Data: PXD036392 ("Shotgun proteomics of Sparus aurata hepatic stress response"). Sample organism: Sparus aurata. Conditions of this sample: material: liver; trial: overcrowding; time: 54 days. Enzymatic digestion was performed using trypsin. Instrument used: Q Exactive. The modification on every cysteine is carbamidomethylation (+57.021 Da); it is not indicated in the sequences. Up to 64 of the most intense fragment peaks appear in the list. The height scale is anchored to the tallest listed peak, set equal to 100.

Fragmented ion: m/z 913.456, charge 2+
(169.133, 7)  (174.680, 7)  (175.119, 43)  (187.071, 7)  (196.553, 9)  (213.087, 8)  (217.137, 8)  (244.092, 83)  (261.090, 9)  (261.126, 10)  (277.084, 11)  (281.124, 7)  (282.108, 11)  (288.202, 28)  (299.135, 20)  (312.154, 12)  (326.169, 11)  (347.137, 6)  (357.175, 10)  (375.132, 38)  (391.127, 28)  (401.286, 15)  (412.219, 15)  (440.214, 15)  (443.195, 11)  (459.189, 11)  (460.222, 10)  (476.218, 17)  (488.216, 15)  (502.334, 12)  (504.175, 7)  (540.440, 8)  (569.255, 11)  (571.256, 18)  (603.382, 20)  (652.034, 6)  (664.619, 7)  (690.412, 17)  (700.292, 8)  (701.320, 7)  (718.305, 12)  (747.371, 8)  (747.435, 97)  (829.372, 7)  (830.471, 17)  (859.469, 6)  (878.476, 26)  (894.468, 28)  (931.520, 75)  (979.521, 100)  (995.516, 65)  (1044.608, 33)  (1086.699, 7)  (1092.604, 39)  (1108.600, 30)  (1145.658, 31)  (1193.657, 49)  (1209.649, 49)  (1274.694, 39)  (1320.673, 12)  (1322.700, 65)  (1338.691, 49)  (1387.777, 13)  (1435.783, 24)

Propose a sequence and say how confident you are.
1) GGEMIETLTM[+15.9949]GSTTLIR: 99%

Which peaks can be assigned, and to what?
| m/z | ion |
|---|---|
| 175.12 | y1 |
| 288.20 | y2 |
| 401.29 | y3 |
| 502.33 | y4 |
| 603.38 | y5 |
| 690.41 | y6 |
| 747.44 | y7 |
| 894.47 | y8 |
| 995.52 | y9 |
| 1108.60 | y10 |
| 1209.65 | y11 |
| 1338.69 | y12 |
| 244.09 | b3 |
| 375.13 | b4 |
| 488.22 | b5 |
| 718.31 | b7 |
| 830.47 | y8-CH4SO |
| 931.52 | y9-CH4SO |
| 1044.61 | y10-CH4SO |
| 1274.69 | y12-CH4SO |
| 1320.67 | y12-H2O |
| 1387.78 | y13-CH4SO |
| 700.29 | b7-H2O |
| 347.14 | a4 |
| 460.22 | a5 |
| 187.07 | int. GE |
| 261.09 | int. EM |